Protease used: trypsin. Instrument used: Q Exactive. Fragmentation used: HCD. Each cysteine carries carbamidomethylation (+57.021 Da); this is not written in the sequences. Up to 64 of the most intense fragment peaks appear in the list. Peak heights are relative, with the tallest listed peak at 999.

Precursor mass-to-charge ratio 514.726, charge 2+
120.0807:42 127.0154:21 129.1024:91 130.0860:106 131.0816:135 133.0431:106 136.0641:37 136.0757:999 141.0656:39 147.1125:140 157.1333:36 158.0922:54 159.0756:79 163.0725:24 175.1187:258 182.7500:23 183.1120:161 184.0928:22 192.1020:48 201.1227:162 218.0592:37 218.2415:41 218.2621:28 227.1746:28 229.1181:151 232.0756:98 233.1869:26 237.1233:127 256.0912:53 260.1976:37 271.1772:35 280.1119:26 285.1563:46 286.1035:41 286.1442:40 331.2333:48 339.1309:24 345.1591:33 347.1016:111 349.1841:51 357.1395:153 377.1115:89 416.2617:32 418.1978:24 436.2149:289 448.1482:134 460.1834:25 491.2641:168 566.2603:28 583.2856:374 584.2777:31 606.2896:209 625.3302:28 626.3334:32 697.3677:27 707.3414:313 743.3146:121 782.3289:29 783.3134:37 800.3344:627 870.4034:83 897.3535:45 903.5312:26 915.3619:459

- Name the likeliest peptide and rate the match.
  LDGCFSSSR (prob. 0.99)

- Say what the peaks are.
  {"y1 +R": 175.1187, "y3 +SS": 349.1841, "y4 +S": 436.2149, "y5 +F": 583.2856, "y6 +C": 743.3146, "y7 +G": 800.3344, "y8 +D": 915.3619, "b2 +LD": 229.1181, "y1-NH3": 158.0922, "y5-NH3": 566.2603, "y7-H2O": 782.3289, "y7-NH3": 783.3134, "y8-H2O": 897.3535, "a2": 201.1227, "immonium F": 120.0807, "immonium C(cam)": 133.0431}

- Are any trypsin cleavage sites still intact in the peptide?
  There are none.